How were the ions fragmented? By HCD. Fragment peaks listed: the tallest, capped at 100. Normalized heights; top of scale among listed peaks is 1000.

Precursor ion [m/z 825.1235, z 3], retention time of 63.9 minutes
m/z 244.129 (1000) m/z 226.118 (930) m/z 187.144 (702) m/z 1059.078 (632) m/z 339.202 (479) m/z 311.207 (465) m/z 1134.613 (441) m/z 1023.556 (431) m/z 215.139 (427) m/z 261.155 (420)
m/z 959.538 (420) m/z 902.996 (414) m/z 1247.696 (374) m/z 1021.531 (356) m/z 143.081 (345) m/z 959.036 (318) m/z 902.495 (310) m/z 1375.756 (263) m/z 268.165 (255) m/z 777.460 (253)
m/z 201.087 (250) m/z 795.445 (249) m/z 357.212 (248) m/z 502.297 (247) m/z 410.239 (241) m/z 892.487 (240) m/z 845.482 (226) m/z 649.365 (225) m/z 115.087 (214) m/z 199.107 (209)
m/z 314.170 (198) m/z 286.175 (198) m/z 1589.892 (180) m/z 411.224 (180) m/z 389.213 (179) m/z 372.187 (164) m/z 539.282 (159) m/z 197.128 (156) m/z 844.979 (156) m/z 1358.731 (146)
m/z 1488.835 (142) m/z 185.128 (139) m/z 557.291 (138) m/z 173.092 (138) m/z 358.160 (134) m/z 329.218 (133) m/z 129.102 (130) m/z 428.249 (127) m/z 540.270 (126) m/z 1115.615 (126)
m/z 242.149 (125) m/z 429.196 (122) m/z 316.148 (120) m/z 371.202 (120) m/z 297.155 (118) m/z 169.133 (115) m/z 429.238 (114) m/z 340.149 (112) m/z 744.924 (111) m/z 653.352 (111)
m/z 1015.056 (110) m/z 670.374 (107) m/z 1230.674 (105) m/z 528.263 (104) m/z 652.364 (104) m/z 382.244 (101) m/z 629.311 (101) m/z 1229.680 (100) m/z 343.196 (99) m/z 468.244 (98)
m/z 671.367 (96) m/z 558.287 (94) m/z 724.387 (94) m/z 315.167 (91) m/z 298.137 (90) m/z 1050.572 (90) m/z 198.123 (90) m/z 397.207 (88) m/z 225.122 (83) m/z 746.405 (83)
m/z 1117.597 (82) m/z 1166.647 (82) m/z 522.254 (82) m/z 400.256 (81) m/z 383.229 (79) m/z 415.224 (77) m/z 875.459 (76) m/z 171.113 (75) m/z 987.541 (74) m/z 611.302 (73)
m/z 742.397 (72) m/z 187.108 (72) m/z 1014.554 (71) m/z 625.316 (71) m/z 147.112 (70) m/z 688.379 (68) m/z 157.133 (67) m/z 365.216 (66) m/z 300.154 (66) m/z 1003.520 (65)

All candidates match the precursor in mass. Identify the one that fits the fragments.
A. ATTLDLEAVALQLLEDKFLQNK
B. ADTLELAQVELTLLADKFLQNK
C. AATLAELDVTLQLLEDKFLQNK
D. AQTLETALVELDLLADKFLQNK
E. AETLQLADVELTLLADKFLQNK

C, i.e. AATLAELDVTLQLLEDKFLQNK. Counting the matched b and y ions gives 15 for A, 7 for B, 28 for C, 7 for D and 9 for E.

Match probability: 99%
Assigned peaks: 244.13 = b(3) | 226.12 = b(3)-H2O | 187.14 = TL-CO internal | 1059.08 = y(18) 2+ | 339.20 = b(4)-H2O | 1134.61 = y(9) | 1023.56 = y(17) 2+ | 215.14 = TL internal | 261.16 = y(2) | 959.54 = y(16) 2+ isotope | 903.00 = y(15) 2+ isotope | 1247.70 = y(10) | 1021.53 = y(8) | 143.08 = b(2) | 959.04 = y(16) 2+ | 902.50 = y(15) 2+ | 1375.76 = y(11) | 268.17 = ATL-H2O internal | 777.46 = y(6) | 201.09 = AE internal | 795.45 = y(13) 2+ | 357.21 = b(4) | 502.30 = y(4) | 410.24 = b(5)-H2O | 892.49 = y(7) | 845.48 = y(14) 2+ isotope | 649.37 = y(5) | 115.09 = a(2) | 314.17 = LAE internal | 286.18 = ATL internal | 1589.89 = y(13) | 389.21 = y(3) | 372.19 = y(3)-NH3 | 539.28 = b(6)-H2O | 197.13 = TL-H2O internal | 844.98 = y(14) 2+ | 1358.73 = y(11)-NH3 | 1488.84 = y(12) | 185.13 = LA internal | 557.29 = b(6) | 173.09 = AT internal | 358.16 = ELD internal | 329.22 = a(4) | 129.10 = y(1)-H2O | 428.25 = b(5) | 1115.62 = y(19) 2+ | 242.15 = LQ internal | 429.20 = AELD internal | 316.15 = DVT internal | 371.20 = y(3)-H2O | 340.15 = ELD-H2O internal | 744.92 = y(12) 2+ | 1015.06 = y(17)-H2O 2+ isotope | 670.37 = b(7) | 1230.67 = y(10)-NH3 | 652.36 = b(7)-H2O | 1229.68 = y(10)-H2O | 343.20 = TLQ internal | 298.14 = DVT-H2O internal | 1050.57 = y(18)-NH3 2+ | 400.26 = a(5) | 875.46 = y(7)-NH3 | 1014.55 = y(17)-H2O 2+ | 147.11 = y(1) | 688.38 = y(11) 2+ | 157.13 = LA-CO internal | 1003.52 = y(8)-H2O